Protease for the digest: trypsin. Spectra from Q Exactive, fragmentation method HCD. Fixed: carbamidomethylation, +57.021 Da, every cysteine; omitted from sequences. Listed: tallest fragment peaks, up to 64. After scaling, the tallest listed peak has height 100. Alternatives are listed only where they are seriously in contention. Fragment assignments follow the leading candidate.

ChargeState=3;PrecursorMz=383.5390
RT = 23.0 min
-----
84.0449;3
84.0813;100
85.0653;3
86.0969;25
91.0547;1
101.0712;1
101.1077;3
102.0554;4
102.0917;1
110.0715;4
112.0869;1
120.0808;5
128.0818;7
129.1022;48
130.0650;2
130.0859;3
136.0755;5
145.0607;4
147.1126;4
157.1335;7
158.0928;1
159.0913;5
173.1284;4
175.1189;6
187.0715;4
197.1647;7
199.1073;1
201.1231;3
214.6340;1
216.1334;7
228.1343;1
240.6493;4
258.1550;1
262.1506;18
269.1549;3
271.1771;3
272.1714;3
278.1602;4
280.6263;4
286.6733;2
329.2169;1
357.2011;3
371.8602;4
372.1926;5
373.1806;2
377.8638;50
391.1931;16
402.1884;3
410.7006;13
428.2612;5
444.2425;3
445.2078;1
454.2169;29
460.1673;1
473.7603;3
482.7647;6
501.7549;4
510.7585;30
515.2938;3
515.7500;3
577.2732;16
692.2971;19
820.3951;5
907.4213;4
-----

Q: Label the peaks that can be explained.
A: imm(E-18) 84.0449 | imm(K-17) 84.0813 | imm(L/I) 86.0969 | a1 101.1077 | imm(E) 102.0554 | imm(R-17) 112.0869 | y1-17 158.0928 | imm(W) 159.0913 | internal LS-28 173.1284 | y1 175.1189 | internal LS 201.1231 | internal SK 216.1334 | y2 262.1506 | b5-17^2 278.1602 | y4-17^2 280.6263 | b5^2 286.6733 | b3 329.2169 | y3-18 373.1806 | parent-17^3 377.8638 | y3 391.1931 | y6-17^2 402.1884 | y6^2 410.7006 | internal LSKD 444.2425 | y7-18^2 445.2078 | y7^2 454.2169 | y8-18^2 501.7549 | y8^2 510.7585 | y4 577.2732 | y5 692.2971 | y6 820.3951 | y7 907.4213

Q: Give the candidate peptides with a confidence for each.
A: {"KLSKDWESR": "very high, 99%"}

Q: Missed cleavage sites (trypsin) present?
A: The enzyme failed to cut after K1 and K4, giving a count of 2.